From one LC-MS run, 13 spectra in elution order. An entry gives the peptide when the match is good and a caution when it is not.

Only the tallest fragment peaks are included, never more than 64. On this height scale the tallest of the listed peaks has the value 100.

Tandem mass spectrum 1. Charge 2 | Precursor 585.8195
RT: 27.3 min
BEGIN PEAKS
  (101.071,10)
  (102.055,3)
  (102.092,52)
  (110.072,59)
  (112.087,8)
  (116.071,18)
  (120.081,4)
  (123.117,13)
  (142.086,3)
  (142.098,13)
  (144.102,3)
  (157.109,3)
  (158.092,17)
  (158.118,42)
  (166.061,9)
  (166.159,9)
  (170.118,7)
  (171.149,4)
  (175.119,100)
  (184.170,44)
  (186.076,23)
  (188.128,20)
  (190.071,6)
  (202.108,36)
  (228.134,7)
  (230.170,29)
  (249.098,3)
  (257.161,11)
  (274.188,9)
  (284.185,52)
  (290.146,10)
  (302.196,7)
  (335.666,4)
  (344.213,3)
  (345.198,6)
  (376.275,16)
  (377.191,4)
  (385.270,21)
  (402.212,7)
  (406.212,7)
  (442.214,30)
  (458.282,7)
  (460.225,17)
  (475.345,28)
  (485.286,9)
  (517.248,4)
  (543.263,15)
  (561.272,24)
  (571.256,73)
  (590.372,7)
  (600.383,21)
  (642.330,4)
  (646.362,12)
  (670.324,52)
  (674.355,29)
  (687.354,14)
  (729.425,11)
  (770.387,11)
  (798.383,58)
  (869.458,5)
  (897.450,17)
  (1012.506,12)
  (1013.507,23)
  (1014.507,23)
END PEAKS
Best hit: (tmt)-DD(-h2o)EVQVVR, 85%
Fragment assignments: 175.119 [y1], 571.256 [b3], 798.383 [b5], 670.324 [b4], 442.214 [b2], 230.170 [intact tag], 600.383 [y5], 897.450 [b6], 158.092 [y1-NH3], 543.263 [a3], 257.161 [y2-NH3], 729.425 [y6], 770.387 [a5], 101.071 [imm Q], 274.188 [y2], 112.087 [imm R-NH3], 345.198 [b1], 869.458 [a6], 642.330 [a4], 102.055 [imm E], 157.109 [y1-H2O]

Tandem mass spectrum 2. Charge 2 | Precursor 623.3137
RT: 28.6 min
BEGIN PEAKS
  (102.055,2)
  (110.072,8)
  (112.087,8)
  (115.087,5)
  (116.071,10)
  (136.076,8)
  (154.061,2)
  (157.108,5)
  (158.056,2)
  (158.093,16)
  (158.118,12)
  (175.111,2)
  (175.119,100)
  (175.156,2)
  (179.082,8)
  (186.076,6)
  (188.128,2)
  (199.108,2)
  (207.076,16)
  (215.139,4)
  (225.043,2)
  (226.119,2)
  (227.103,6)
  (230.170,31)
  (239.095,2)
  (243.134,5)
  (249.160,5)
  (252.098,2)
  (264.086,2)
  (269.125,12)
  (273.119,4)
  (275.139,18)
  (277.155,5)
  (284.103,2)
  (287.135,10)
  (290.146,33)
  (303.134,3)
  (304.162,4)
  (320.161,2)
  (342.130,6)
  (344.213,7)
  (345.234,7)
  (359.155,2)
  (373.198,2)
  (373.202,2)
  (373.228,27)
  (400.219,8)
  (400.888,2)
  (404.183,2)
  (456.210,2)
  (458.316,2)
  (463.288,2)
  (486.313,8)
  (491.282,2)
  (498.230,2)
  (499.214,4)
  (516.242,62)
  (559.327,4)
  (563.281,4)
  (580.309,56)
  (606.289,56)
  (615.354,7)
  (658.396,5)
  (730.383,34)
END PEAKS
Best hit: (tmt)-E(me)IEDPEDR, 90%
Fragment assignments: 175.119 [y1], 516.242 [y4], 730.383 [b4], 290.146 [y2], 230.170 [intact tag], 373.228 [b1], 158.093 [y1-NH3], 112.087 [imm R-NH3], 486.313 [b2], 345.234 [a1], 615.354 [b3], 227.103 [int. PE], 342.130 [int. EDP], 243.134 [int. IE], 157.108 [y1-H2O], 499.214 [y4-NH3], 273.119 [y2-NH3], 215.139 [int. IE-CO], 458.316 [a2], 102.055 [imm E], 199.108 [int. PE-CO], 498.230 [y4-H2O]

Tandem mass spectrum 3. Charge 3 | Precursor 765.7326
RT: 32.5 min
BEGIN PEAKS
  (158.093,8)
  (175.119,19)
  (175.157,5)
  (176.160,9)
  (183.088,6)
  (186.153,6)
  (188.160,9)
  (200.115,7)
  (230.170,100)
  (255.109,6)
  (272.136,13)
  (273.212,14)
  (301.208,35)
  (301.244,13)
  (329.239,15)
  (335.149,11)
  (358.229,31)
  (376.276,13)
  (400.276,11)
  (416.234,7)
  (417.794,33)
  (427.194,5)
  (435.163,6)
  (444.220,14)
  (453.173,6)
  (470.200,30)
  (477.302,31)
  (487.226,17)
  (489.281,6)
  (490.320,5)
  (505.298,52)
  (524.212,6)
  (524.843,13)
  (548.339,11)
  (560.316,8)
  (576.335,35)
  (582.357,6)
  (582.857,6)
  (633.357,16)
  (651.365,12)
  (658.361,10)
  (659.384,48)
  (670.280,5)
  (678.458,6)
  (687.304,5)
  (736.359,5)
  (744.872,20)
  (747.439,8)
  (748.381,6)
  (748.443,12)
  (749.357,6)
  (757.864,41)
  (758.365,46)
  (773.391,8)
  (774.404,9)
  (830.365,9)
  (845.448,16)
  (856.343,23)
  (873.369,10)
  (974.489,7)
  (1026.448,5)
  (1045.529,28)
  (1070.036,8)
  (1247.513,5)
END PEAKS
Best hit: (tmt)-VAE(me)DDEDDDVDTK(tmt)K(tmt), 30%; (tmt)-VAED(me)DEDDDVDTK(tmt)K(tmt), 5%
Fragment assignments (top candidate): 230.170 [intact tag], 417.794 [y3(2+)], 329.239 [b1], 301.244 [a1], 524.843 [y5(2+)], 376.276 [y1], 400.276 [b2], 658.361 [b4], 773.391 [b5], 582.857 [y6(2+) iso1], 582.357 [y6(2+)], 1247.513 [b9]

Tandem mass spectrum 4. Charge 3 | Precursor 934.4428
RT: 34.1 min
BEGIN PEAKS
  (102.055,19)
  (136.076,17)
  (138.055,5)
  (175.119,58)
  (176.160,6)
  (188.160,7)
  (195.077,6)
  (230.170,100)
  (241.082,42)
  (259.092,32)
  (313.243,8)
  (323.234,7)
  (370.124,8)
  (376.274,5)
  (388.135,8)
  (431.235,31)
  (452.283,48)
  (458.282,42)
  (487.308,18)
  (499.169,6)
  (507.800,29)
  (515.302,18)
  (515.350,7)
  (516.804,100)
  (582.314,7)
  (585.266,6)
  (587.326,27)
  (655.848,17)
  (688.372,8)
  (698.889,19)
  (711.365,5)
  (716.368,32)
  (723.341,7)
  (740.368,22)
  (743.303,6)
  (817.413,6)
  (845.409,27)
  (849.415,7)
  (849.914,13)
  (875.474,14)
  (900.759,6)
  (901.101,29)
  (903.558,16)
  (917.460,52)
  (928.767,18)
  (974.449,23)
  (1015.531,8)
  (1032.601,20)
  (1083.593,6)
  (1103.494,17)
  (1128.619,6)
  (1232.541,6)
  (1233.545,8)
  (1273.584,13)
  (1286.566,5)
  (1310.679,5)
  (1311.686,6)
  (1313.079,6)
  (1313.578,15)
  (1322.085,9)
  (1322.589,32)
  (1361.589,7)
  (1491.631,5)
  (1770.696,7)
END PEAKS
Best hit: (tmt)-K(succ)EEEEEEEEYDEGSNLK(tmt)R via the M+1 peak, 90%
Fragment assignments: 230.170 [intact tag], 516.804 [y7(2+)], 175.119 [y1], 452.283 [y6(2+)], 241.082 [int. EE-H2O], 458.282 [b1], 259.092 [int. EE], 716.368 [b3], 507.800 [y7-H2O(2+)], 587.326 [b2], 845.409 [b4], 974.449 [b5], 1032.601 [y7], 102.055 [imm E], 136.076 [imm Y], 655.848 [y9(2+)], 1103.494 [b6], 903.558 [y6], 849.914 [y12(2+) iso1], 388.135 [int. EEE], 1233.545 [b7 iso1], 688.372 [a3], 370.124 [int. EEE-H2O], 515.350 [y2-NH3], 849.415 [y12(2+)], 1361.589 [b8], 323.234 [y3(2+)], 817.413 [a4], 1311.686 [y9 iso1], 1232.541 [b7], 1310.679 [y9], 711.365 [y10-H2O(2+)]

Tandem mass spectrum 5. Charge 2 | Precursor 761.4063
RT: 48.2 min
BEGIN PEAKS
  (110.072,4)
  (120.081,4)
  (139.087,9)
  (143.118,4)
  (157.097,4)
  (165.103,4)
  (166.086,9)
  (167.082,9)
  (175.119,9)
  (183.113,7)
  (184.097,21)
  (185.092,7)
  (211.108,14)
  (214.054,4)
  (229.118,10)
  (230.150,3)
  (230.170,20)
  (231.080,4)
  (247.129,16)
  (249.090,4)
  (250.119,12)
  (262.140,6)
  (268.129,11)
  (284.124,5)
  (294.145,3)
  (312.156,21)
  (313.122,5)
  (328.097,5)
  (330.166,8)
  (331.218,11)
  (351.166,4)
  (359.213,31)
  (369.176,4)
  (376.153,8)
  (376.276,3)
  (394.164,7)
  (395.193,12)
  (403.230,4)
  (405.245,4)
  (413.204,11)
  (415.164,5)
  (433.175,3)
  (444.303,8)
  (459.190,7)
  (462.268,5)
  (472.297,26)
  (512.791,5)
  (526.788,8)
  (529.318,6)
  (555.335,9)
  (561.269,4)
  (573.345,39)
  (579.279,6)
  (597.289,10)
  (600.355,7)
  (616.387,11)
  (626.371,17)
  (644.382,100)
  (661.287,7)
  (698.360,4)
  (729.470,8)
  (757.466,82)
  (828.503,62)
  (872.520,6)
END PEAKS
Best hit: (tmt)-EITALAPSTM(ox)EI via the M+1 peak, 90%; (tmt)-EITALAP(ox)STMEI via the M+1 peak, 5%
Fragment assignments (top candidate): 644.382 [b4], 757.466 [b5], 828.503 [b6], 573.345 [b3], 359.213 [b1], 472.297 [b2], 230.170 [intact tag], 626.371 [b4-H2O], 331.218 [a1], 616.387 [a4], 167.082 [int. PS-H2O], 555.335 [b3-H2O], 729.470 [a5], 444.303 [a2], 185.092 [int. PS], 157.097 [int. PS-CO], 231.080 [int. TM(ox)-H2O], 249.090 [int. TM(ox)], 433.175 [int. PSTM(ox)]

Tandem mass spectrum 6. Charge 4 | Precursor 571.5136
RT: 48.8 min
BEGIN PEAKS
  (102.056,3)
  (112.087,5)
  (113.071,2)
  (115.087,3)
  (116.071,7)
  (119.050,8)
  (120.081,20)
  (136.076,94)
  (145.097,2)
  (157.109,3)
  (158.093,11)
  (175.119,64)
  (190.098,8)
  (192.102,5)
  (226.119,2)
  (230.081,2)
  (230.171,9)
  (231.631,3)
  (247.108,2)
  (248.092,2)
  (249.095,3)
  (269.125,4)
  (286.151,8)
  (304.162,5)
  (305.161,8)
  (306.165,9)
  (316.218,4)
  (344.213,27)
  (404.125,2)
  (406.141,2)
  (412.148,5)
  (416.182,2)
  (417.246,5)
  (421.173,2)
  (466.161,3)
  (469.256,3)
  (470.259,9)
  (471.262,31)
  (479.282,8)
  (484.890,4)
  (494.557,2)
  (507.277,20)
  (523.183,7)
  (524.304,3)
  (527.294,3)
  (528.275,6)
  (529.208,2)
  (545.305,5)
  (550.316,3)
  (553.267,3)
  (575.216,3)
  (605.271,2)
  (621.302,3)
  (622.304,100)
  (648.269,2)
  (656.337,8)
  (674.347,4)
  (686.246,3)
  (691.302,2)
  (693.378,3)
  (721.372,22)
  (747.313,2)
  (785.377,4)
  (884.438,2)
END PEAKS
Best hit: (tmt)-NYDVYTAGLSEEEQLER, carrying a calcium ion in place of two protons (+37.947 Da) at an undetermined site, 90%
Fragment assignments: 622.304 [b3], 136.076 [imm Y], 175.119 [y1], 344.213 [b1], 721.372 [b4], 507.277 [b2], 158.093 [y1-NH3], 230.171 [intact tag], 286.151 [y2-H2O], 479.282 [a2], 656.337 [y5-H2O], 528.275 [y4-NH3], 112.087 [imm R-NH3], 417.246 [y3], 545.305 [y4], 304.162 [y2], 316.218 [a1], 674.347 [y5], 527.294 [y4-H2O], 157.109 [y1-H2O], 102.056 [imm E], 693.378 [a4], 884.438 [b5], 691.302 [y12-H2O(2+)], 529.208 [y8(2+)], 421.173 [y6(2+)]

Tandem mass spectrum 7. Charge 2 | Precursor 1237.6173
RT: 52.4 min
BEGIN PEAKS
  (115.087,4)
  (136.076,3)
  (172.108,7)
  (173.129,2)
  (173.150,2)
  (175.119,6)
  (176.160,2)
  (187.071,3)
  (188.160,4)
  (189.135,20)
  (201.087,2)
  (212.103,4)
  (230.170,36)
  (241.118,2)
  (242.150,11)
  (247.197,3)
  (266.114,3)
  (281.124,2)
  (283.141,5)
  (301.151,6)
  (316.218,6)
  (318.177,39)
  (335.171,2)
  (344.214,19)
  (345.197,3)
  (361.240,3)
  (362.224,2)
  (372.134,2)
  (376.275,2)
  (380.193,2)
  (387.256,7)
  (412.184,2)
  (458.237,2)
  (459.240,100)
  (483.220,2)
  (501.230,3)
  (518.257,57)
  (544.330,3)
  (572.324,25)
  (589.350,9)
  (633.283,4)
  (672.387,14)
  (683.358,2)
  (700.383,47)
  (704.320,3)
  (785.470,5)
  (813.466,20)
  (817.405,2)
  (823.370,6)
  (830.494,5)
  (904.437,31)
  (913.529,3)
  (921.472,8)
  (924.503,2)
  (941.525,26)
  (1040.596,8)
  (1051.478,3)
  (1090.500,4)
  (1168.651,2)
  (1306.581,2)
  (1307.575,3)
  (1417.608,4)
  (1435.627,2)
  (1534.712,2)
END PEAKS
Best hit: (tmt)-NDLQLQVQSEADSLADAEE(me)R, 80%; (tmt)-NDLQLQVQSEADSLADAEER(me), 5%
Fragment assignments (top candidate): 459.240 [b2], 518.257 [y4], 700.383 [b4], 318.177 [y2], 230.170 [intact tag], 904.437 [y8], 941.525 [b6], 572.324 [b3], 813.466 [b5], 344.214 [b1], 672.387 [a4], 242.150 [int. LQ], 1040.596 [b7], 316.218 [a1], 175.119 [y1], 301.151 [y2-NH3], 785.470 [a5], 633.283 [y5], 1417.608 [y13-NH3], 1090.500 [y10], 704.320 [y6], 544.330 [a3], 187.071 [int. AD], 501.230 [y4-NH3], 913.529 [a6], 1168.651 [b8], 683.358 [b4-NH3], 201.087 [int. EA], 924.503 [b6-NH3], 817.405 [y7], 1306.581 [y12]

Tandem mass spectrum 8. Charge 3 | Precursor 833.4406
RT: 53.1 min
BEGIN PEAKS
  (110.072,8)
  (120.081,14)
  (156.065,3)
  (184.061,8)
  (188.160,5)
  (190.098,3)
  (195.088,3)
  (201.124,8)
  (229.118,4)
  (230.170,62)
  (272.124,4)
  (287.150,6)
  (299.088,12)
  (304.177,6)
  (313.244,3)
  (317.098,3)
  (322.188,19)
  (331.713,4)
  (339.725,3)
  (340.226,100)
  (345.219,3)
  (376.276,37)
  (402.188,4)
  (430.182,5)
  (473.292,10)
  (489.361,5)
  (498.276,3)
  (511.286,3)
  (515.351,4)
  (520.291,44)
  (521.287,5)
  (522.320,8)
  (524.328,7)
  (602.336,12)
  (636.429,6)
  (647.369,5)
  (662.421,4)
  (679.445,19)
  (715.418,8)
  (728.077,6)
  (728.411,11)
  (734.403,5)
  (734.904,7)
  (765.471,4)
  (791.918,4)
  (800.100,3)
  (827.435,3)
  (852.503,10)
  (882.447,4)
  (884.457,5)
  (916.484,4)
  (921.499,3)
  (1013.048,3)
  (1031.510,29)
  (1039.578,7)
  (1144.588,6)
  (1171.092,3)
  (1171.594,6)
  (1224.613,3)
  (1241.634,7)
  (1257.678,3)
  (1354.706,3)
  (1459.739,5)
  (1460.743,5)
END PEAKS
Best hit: (tmt)-TDLEK(succ)DIISDTSGDFRK(tmt), 40%
Fragment assignments: 340.226 [y3(2+)], 230.170 [intact tag], 520.291 [y7(2+)], 376.276 [y1], 1031.510 [b6], 679.445 [y3], 120.081 [imm F], 201.124 [int. IS], 734.904 [y11(2+) iso1], 1039.578 [y7], 1241.634 [y9], 1144.588 [b7], 304.177 [int. FR], 1460.743 [b10 iso1], 1459.739 [b10], 734.403 [y11(2+)], 662.421 [y3-NH3], 515.351 [y2-NH3], 229.118 [int. DL], 331.713 [y3-NH3(2+)], 916.484 [b5], 791.918 [y12(2+)], 1354.706 [y10], 827.435 [precursor-H2O(3+)], 511.286 [y7-H2O(2+)], 1257.678 [b8], 921.499 [y6-NH3], 1224.613 [y9-NH3]

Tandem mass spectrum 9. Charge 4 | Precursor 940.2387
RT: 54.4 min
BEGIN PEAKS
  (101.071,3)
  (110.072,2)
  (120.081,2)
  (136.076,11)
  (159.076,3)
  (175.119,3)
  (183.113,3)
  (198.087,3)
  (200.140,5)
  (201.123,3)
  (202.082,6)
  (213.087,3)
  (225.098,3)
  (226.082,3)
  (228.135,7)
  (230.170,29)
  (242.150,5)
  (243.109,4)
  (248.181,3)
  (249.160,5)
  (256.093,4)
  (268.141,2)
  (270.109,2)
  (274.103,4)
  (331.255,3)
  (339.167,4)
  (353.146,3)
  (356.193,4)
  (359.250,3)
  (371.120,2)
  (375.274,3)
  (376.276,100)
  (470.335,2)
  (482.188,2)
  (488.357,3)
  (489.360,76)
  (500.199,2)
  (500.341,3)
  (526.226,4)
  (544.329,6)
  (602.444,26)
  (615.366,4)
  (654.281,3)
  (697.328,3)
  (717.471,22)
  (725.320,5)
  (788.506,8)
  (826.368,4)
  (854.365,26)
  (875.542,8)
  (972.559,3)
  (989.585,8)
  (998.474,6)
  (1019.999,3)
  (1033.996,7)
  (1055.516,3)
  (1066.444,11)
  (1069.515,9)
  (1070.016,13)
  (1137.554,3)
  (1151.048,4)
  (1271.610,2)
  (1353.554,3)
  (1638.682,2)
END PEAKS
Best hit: (tmt)-EEQAEPDGTEVADK(tmt)AAYLQNLNSADLLK(tmt), carrying a potassium ion in place of a proton (+37.956 Da) at an undetermined site, 90%
Fragment assignments: 376.276 [y1], 489.360 [y2], 230.170 [intact tag], 854.365 [b5], 602.444 [y3], 717.471 [y4], 1070.016 [b16(2+) iso1], 1066.444 [b7], 136.076 [imm Y], 1069.515 [b16(2+)], 989.585 [y7], 788.506 [y5], 875.542 [y6], 1033.996 [b15(2+)], 228.135 [int. NL], 998.474 [b14(2+)], 202.082 [int. NS], 544.329 [int. ADK(tmt)], 725.320 [b4], 242.150 [int. LQ], 200.140 [int. NL-CO], 274.103 [int. DGT], 356.193 [int. LQN], 615.366 [int. ADK(tmt)A], 243.109 [int. QN], 1151.048 [b17(2+)], 256.093 [int. DGT-H2O], 1353.554 [b10], 159.076 [int. GT], 654.281 [b3], 972.559 [y7-NH3], 500.341 [int. K(tmt)AA], 101.071 [imm Q], 213.087 [int. PD], 359.250 [y1-NH3], 1638.682 [b13], 500.199 [int. PDGTE], 270.109 [int. PDG], 1271.610 [b19(2+)]

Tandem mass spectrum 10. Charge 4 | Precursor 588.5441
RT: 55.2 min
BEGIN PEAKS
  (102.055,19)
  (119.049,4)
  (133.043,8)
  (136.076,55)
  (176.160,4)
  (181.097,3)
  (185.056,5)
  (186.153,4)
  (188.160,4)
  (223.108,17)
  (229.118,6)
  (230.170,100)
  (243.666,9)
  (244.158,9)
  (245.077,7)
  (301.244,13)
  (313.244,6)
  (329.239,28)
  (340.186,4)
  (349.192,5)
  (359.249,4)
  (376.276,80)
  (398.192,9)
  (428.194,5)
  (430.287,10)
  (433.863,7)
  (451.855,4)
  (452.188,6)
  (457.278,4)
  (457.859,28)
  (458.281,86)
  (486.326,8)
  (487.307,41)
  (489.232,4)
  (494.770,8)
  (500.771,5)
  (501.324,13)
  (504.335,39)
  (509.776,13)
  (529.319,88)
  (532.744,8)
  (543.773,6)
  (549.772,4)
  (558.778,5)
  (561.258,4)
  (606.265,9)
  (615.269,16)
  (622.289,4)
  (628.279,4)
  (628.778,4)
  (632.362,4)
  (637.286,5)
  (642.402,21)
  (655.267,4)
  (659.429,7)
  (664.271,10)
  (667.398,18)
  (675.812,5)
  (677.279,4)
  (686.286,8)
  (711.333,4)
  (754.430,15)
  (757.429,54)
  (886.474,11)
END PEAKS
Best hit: (tmt)-VEALDEAC(cam)TDLLSYQK(tmt) plus a calcium ion in place of two protons (+37.947 Da), site not determined, 90%
Fragment assignments: 230.170 [intact tag], 529.319 [b3], 458.281 [b2], 376.276 [y1], 136.076 [imm Y], 757.429 [b5], 487.307 [y2-NH3], 504.335 [y2], 329.239 [b1], 642.402 [b4], 102.055 [imm E], 667.398 [y3], 754.430 [y4], 301.244 [a1], 501.324 [a3], 886.474 [b6], 430.287 [a2], 244.158 [y2-NH3(2+)], 486.326 [y2-H2O], 133.043 [imm C(cam)], 245.077 [int. DE], 229.118 [int. LD], 558.778 [y7-NH3(2+)], 359.249 [y1-NH3]

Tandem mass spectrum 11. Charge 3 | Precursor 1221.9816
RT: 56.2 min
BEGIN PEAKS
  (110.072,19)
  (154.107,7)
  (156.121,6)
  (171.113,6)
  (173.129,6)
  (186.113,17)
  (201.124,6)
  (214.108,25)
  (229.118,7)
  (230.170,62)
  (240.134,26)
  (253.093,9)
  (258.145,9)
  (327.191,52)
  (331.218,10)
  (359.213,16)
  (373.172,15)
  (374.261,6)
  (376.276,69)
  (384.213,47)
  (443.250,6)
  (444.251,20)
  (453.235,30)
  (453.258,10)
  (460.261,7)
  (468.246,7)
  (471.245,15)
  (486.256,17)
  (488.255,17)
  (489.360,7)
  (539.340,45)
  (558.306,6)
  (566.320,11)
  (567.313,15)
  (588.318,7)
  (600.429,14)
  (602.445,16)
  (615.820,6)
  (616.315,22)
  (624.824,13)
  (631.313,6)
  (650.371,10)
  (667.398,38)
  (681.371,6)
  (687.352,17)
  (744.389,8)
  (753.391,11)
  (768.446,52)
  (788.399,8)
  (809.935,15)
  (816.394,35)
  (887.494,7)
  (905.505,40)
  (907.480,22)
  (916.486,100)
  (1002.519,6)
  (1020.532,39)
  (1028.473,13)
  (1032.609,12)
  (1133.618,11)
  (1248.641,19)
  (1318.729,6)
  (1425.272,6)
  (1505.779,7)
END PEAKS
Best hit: (tmt)-EEQAEPDGTEVADK(tmt)AAYLQGLN(deam)SADLLK(tmt), 60%; (tmt)-EEQAEPDGTEVADK(tmt)AAYLQ(deam)GLNSADLLK(tmt), 20%
Fragment assignments (top candidate): 376.276 [y1], 230.170 [intact tag], 816.394 [b5], 616.315 [b3], 488.255 [b2], 687.352 [b4], 602.445 [y3], 359.213 [b1], 373.172 [int. GLN(deam)S], 1028.473 [b7], 1032.609 [y15(2+)], 331.218 [a1], 788.399 [a5], 460.261 [a2], 489.360 [y2], 588.318 [a3], 1318.729 [y21(2+)]

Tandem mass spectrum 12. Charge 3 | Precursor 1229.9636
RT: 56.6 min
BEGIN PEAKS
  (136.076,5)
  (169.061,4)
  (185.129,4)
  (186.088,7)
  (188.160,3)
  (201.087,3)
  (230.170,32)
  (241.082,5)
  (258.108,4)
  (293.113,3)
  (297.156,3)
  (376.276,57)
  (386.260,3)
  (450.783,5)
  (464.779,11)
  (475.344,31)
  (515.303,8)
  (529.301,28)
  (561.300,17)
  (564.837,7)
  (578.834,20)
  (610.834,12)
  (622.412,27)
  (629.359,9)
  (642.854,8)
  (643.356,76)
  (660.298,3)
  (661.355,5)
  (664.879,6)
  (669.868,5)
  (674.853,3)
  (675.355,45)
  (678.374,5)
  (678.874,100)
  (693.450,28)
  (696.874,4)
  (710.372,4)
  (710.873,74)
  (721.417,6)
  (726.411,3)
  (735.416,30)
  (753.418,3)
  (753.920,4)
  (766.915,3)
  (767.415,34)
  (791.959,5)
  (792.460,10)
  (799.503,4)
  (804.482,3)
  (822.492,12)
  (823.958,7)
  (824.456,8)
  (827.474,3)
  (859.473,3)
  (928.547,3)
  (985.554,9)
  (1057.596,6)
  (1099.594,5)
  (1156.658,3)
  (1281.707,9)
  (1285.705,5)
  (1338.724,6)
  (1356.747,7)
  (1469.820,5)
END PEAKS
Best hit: (tmt)-C(cam)VDVRPGYC(cam)YTALANGRC(cam)SNQLPQSITK(tmt) via the M+1 peak, 20%; (tmt)-ADEWLMK(tmt)NMDPLNDN(deam)IATLLHQSSDK(tmt), 15%; (tmt)-ADEWLMK(tmt)NMDPLN(deam)DNIATLLHQSSDK(tmt), 5%; (tmt)-ADEWLMK(tmt)NMDPLNDNIATLLHQSSDK(tmt) via the M+1 peak, 5%
Fragment assignments (top candidate): 376.276 [y1], 230.170 [intact tag], 136.076 [imm Y], 859.473 [b5], 660.298 [b9-NH3(2+)]

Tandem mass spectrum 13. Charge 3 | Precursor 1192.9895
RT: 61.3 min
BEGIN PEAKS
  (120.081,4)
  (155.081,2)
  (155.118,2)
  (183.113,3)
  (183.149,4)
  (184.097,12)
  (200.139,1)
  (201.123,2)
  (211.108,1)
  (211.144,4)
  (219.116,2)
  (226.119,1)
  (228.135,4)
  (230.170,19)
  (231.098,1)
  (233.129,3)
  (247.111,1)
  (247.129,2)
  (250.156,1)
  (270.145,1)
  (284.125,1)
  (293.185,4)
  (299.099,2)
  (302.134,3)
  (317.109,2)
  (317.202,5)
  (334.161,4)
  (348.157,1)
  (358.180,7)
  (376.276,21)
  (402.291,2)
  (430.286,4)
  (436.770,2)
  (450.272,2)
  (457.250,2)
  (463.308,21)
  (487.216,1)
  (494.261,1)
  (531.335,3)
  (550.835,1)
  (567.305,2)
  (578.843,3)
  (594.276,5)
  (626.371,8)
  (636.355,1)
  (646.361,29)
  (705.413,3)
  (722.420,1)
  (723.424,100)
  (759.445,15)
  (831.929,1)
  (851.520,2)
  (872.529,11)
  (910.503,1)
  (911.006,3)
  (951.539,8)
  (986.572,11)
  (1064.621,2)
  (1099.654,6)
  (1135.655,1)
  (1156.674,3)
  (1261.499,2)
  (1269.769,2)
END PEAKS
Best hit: (tmt)-SITDIINIGIGGSDLGPLM(ox)VTEALK(succ)PYSK(tmt), 80%; (tmt)-SITDIINIGIGGSDLGP(ox)LMVTEALK(succ)PYSK(tmt), 5%
Fragment assignments (top candidate): 723.424 [y4], 646.361 [b4], 463.308 [y2], 376.276 [y1], 230.170 [intact tag], 759.445 [b5], 986.572 [b7], 872.529 [b6], 626.371 [y3], 951.539 [y5], 358.180 [int. PLM(ox)], 1099.654 [b8], 317.202 [b1], 183.149 [int. PL-CO], 430.286 [b2], 228.135 [int. IN], 211.144 [int. PL], 183.113 [int. VT-H2O], 531.335 [b3], 705.413 [y4-H2O], 1156.674 [b9], 302.134 [int. TEA], 1064.621 [y6], 402.291 [a2], 155.081 [int. GP], 201.123 [int. VT], 1269.769 [b10], 317.109 [int. GGSD], 219.116 [int. M(ox)V-CO], 457.250 [int. PLM(ox)V], 1135.655 [y7], 348.157 [int. M(ox)VT], 247.111 [int. M(ox)V], 284.125 [int. TEA-H2O], 231.098 [int. TE], 200.139 [int. IN-CO]

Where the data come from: Species of origin: Mus musculus. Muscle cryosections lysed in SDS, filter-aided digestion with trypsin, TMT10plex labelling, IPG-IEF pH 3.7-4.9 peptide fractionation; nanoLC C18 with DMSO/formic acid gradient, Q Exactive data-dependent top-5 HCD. The sample: strain: C57BL/6 background; material: tibialis anterior muscle; health: mixed: healthy and Duchenne muscular dystrophy models; multiplexed genotypes: wild type, mdx, mdx52 (3 mice each); fraction: IEF fraction 11. Proteins were cut into peptides with trypsin. Spectra were acquired by HCD fragmentation; the instrument was Q Exactive.